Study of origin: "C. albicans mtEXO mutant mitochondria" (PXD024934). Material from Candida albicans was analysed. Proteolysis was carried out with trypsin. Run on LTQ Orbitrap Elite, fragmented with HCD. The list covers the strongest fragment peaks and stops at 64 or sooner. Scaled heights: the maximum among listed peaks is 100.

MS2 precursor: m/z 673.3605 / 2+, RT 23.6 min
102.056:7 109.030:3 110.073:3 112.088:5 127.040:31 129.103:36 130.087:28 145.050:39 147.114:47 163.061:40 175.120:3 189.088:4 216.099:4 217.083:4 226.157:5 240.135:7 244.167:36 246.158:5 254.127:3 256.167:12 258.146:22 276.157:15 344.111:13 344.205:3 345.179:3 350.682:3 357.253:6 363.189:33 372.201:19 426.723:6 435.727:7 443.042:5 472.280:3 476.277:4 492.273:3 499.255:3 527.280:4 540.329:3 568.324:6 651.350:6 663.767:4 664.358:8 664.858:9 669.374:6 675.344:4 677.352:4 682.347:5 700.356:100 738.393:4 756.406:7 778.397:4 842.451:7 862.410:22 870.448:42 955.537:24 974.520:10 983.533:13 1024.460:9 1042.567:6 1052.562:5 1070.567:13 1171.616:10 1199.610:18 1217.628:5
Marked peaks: 147.114 [y1], 870.448 [b8], 129.103 [y1-18], 363.189 [y3], 130.087 [y1-17], 955.537 [a9], 258.146 [y2-18], 372.201 [b3], 1199.610 [b11], 276.157 [y2], 983.533 [b9], 1070.567 [b10], 974.520 [y9], 1171.616 [a11], 664.858 [parent-18^2+i], 664.358 [parent-18^2], 756.406 [b7], 102.056 [imm E], 842.451 [a8], 435.727 [b8^2], 568.324 [b5], 1042.567 [a10], 669.374 [b6], 426.723 [b8-18^2], 1052.562 [b10-18], 112.088 [imm R-17], 217.083 [internal-SE], 216.099 [b2], 778.397 [y7], 677.352 [y6], 189.088 [internal-TS], 476.277 [y4], 738.393 [b7-18], 345.179 [y3-18], 540.329 [a5], 492.273 [b9^2], 499.255 [internal-PVTSN], 344.205 [a3]
Potential peptides:
- TNRPVTSNISEK (0.99)
Modifications: none; Mass error: +5.0 ppm; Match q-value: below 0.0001; Organism: Candida albicans; Neutral mass: 1344.706 Da; Order not fixed by the main ion series: T1-N2, P4-V5